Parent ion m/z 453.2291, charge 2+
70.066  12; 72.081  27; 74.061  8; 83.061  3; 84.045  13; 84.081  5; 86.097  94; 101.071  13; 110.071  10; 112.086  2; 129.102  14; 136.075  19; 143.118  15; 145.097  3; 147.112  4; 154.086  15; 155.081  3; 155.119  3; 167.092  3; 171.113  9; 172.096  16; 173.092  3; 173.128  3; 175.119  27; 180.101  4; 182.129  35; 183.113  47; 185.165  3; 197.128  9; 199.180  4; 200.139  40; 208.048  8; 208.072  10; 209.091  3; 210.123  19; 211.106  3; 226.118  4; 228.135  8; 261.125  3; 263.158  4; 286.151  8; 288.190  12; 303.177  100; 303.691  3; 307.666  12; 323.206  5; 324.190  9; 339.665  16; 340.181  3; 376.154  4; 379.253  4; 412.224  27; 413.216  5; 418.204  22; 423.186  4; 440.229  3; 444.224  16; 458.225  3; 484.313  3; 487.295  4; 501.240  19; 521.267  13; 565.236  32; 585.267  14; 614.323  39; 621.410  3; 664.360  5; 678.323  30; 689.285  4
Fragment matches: 72.081 imm. V; 84.045 imm. Q-NH3; 86.097 imm. L/I; 101.071 a1; 112.086 imm. R-NH3; 175.119 y1; 200.139 a2; 210.123 b2-H2O; 211.106 b2-NH3; 228.135 b2; 261.125 int. LM(ox); 286.151 y2-NH3; 303.177 y2; 307.666 y5-CH4SO++; 323.206 b3-H2O; 324.190 b3-NH3; 339.665 y5++; 376.154 int. LM(ox)D; 418.204 y3; 444.224 parent-H2O++; 501.240 y4-CH4SO; 565.236 y4; 585.267 b5-H2O; 614.323 y5-CH4SO; 678.323 y5
Possible identities:
1) QVLM(ox)DQR [99%]
Modified residues: oxidation on M4
Error: -0.0 ppm
Bond coverage: 5 of 6
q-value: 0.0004
Source protein: Cytochrome P450 (RAM_03255, A0A9R0NR85)
Protein's organism: Amycolatopsis mediterranei
Observed mass: 904.444 Da
Order taken from the database: Q1-V2

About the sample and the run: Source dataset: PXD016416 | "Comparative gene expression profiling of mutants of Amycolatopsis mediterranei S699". The sample was sourced from Amycolatopsis mediterranei S699. Conditions of this sample: material: cells. Proteins were digested with trypsin. Mass spectrometer used: Q Exactive.